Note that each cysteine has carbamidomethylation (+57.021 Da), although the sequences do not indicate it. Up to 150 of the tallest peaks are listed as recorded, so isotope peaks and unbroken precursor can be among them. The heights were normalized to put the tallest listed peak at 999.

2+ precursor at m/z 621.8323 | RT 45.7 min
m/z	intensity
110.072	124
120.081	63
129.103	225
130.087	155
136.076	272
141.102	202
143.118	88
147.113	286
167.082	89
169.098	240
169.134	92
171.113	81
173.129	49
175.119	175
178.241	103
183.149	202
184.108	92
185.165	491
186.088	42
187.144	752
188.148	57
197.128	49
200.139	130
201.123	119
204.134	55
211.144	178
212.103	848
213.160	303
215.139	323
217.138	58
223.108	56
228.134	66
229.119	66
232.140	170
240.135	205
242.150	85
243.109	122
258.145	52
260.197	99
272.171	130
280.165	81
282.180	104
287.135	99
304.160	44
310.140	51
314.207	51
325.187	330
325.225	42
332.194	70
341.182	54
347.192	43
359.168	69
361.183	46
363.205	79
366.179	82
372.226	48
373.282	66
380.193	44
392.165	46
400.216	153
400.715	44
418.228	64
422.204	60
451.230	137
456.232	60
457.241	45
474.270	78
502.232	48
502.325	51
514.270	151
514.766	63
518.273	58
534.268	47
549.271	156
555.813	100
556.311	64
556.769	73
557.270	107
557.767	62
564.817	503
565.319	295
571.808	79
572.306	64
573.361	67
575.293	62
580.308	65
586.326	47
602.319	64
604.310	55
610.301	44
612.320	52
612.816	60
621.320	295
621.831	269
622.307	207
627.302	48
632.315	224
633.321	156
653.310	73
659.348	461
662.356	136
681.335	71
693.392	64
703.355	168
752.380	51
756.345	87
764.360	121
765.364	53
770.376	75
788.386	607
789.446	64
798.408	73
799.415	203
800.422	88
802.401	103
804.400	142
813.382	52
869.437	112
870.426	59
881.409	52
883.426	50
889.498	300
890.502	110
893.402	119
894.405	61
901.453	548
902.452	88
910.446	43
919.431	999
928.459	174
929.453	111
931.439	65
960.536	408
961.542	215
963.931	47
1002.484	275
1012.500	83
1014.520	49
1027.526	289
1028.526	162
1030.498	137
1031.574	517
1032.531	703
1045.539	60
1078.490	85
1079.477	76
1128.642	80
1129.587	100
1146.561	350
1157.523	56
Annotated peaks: 147.11: y1, 204.13: y2, 332.19: y4, 518.27: y5, 575.29: y6, 632.32: y7, 703.36: y8, 804.40: y9, 901.45: y10, 451.23: y10^2, 1030.50: y11, 213.16: b2, 129.10: y1-H2O, 130.09: y1-NH3, 258.15: y3-NH3, 556.77: y12-NH3^2, 185.17: a2, 314.21: a3, 621.83: precursor^2, 633.32: y7+i, 902.45: y10+i
Assignment: LVEPTAGGWGAGK (90%)
Modifications: none
Chemical formula: C56H87N15O17
Monoisotopic mass: 1241.6404 Da
Precursor error: +7.7 ppm
Explained intensity: 17%
Bond coverage: 10 of 12
Neutral mass: 1241.650 Da
Termini: one end was not made by the enzyme
Residues whose order the peaks leave open: L1-V2, G10-A11

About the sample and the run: The sample comes from Moorella thermoacetica ATCC 39073. Conditions of this sample: strain: ATCC 39073. Cleavage enzyme: trypsin. Instrument = Orbitrap Fusion Lumos; fragmentation = HCD.